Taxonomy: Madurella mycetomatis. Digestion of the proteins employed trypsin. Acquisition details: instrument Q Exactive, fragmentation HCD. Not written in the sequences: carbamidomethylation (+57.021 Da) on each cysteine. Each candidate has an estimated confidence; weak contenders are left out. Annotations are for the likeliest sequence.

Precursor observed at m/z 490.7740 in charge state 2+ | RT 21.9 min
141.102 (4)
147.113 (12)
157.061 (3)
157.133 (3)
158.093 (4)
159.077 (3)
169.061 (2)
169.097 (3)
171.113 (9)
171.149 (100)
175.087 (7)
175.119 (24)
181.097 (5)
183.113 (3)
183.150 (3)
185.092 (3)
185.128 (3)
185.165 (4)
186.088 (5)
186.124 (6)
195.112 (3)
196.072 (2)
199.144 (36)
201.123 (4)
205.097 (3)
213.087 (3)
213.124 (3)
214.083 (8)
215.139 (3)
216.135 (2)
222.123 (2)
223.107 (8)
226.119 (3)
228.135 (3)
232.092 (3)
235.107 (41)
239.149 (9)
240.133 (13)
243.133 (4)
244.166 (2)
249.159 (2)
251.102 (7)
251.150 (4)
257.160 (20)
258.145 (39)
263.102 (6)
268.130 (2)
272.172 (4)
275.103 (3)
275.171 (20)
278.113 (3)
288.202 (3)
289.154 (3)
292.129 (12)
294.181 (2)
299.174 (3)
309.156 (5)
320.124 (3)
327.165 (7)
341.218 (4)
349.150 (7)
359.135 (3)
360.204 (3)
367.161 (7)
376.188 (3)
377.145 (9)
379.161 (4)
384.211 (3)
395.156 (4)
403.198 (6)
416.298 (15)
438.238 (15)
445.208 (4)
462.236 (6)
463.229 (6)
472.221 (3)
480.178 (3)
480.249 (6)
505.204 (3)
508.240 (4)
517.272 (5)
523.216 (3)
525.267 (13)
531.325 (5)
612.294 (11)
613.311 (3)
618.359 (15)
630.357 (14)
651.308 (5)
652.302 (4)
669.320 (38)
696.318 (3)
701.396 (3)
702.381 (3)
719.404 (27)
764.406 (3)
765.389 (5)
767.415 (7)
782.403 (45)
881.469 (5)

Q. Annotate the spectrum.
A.
| m/z | ion |
|---|---|
| 147.113 | y1 |
| 275.171 | y2 |
| 438.238 | y3 |
| 525.267 | y4 |
| 612.294 | y5 |
| 669.320 | y6 |
| 782.403 | y7 |
| 881.469 | y8 |
| 199.144 | b2 |
| 257.160 | y2-H2O |
| 258.145 | y2-NH3 |
| 508.240 | y4-NH3 |
| 651.308 | y6-H2O |
| 171.149 | a2 |
| 171.113 | int. LG |
| 214.083 | int. GSS-H2O |
| 223.107 | int. SY-CO |
| 232.092 | int. GSS |
| 251.102 | int. SY |
| 292.129 | int. YQ |
| 379.161 | int. SYQ |
| 395.156 | int. GSSY |

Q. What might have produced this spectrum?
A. VVLGSSYQK 99%

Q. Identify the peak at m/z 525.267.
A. The m/z 525.267 peak is y4, meaning the last 4 residues (SYQK), charge 1+.